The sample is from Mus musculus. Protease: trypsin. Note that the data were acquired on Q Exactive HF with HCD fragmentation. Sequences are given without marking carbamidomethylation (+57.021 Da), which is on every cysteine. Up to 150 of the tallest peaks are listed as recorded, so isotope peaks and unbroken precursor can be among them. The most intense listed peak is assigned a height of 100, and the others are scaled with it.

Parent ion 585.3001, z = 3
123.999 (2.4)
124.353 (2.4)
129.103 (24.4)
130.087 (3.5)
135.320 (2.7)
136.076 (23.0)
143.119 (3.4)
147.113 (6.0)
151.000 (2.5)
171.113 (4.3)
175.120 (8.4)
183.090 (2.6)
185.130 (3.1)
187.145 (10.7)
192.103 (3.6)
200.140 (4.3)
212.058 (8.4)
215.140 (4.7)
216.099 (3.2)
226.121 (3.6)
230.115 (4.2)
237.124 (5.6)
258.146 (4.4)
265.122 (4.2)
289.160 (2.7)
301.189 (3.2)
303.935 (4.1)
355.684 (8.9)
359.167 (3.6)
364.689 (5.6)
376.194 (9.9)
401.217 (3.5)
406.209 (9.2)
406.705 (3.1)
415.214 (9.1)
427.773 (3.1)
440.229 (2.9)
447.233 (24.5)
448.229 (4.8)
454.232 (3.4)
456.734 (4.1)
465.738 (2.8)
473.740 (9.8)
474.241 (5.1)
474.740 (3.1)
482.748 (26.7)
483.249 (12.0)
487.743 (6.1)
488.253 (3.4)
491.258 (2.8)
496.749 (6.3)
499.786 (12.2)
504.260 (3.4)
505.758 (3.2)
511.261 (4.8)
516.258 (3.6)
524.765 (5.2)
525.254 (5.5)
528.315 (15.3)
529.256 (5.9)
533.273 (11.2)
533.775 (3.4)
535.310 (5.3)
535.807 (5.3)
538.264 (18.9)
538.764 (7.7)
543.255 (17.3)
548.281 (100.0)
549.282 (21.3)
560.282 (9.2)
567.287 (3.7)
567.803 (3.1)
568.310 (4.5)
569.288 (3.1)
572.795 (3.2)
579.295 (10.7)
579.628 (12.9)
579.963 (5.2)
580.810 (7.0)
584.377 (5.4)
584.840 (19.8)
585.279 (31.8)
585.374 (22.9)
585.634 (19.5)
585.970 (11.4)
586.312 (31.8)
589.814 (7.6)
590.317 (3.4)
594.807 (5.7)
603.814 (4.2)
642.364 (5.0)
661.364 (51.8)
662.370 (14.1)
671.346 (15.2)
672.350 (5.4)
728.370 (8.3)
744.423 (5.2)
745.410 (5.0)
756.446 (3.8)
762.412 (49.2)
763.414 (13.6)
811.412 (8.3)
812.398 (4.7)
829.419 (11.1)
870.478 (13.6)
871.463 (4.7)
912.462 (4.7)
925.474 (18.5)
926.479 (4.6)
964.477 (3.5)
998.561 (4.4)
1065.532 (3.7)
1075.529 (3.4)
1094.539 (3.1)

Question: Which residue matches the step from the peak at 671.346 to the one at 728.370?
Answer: Taking the difference yields 57.024, in agreement with glycine (G), residue mass 57.021.

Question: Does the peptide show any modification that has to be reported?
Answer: The answer is no.

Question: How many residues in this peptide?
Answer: The peptide has 16 residues.

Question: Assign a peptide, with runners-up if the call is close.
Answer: AAREDKGTYTITASNR (99%)

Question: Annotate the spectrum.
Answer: imm Y = 136.076, y1 = 175.120, int. TI-CO = 187.145, int. TI = 215.140, int. TY-CO = 237.124, int. TY = 265.122, y2 = 289.160, b7-H2O++ = 355.684, y3-NH3 = 359.167, b7++ = 364.689, y3 = 376.194, b8-H2O++ = 406.209, b8-NH3++ = 406.705, b8++ = 415.214, y4 = 447.233, y8-H2O++ = 454.232, b9-H2O++ = 487.743, b9++ = 496.749, y10-H2O++ = 533.273, y10-H2O++ M+1 = 533.775, b10-H2O++ = 538.264, b10-H2O++ M+1 = 538.764, b5 = 543.255, y5 = 548.281, y5 M+1 = 549.282, precursor-H2O+++ = 579.295, precursor-NH3+++ = 579.628, precursor-NH3+++ M+1 = 579.963, b11-H2O++ = 594.807, b11++ = 603.814, y6 = 661.364, y6 M+1 = 662.370, b6 = 671.346, b6 M+1 = 672.350, b7 = 728.370, y7 = 762.412, y7 M+1 = 763.414, b8-H2O = 811.412, b8-NH3 = 812.398, b8 = 829.419, y8 = 925.474, y8 M+1 = 926.479, y10-H2O = 1065.532, b10-H2O = 1075.529

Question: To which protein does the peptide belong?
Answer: Titin (Ttn, A2ASS6), residues 17256 to 17271.

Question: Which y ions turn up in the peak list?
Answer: y1, y2, y3, y4, y5, y6, y7 and y8.

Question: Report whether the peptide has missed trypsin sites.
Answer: Count: 2. Location: after R3 and K6.

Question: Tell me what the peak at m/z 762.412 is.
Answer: m/z 762.412 is identified as y7, representing the last 7 residues (TITASNR), charge 1+.